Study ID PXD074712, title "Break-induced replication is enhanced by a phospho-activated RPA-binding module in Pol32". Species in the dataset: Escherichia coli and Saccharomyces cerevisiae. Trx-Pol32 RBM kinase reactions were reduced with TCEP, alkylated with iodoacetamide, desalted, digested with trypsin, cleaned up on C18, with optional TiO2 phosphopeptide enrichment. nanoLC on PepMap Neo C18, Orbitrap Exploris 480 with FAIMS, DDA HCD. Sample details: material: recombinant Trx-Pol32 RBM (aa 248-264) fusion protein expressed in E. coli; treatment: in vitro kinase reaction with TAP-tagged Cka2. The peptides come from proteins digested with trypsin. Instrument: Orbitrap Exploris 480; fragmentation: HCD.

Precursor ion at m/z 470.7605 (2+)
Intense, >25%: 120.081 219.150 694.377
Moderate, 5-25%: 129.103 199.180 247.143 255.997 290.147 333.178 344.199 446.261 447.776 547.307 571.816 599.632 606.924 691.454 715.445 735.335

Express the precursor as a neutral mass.
M = (m/z − 1.00728) × 2 = 939.506 Da.

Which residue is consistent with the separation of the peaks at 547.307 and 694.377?
gap=147.070; residue=phenylalanine (F); residue mass=147.068

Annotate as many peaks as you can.
y3 +ADK = 333.178 | y4 +I = 446.261 | y5 +T = 547.307 | y6 +F = 694.377 | b2 +FV = 247.143 | y1-H2O = 129.103 | a2 = 219.150 | F immonium = 120.081

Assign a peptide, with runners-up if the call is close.
1. FVFTIADK	99%

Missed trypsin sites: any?
The peptide contains none.